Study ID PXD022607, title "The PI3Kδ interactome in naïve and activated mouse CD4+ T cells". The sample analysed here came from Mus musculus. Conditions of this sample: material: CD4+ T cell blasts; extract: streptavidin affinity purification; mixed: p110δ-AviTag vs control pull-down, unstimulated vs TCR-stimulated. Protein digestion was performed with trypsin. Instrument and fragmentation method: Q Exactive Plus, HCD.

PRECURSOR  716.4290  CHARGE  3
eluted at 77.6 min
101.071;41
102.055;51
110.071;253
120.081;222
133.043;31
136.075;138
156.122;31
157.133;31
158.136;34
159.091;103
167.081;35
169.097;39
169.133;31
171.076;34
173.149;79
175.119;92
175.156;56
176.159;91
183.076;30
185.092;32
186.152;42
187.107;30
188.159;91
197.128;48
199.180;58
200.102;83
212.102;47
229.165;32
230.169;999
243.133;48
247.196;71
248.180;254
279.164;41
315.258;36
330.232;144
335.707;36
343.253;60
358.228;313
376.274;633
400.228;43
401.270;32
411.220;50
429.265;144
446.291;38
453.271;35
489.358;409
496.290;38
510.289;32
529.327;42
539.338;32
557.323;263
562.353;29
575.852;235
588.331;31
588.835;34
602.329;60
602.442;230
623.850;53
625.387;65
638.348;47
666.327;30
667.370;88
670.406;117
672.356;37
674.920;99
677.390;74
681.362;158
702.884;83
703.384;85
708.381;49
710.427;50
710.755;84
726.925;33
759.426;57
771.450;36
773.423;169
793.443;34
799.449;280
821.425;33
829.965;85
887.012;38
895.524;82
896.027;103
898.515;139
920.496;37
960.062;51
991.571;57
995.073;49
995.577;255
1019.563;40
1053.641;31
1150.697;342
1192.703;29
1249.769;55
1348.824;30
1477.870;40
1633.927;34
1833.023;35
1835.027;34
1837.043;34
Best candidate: unknown
Precursor neutral mass: 2146.265 Da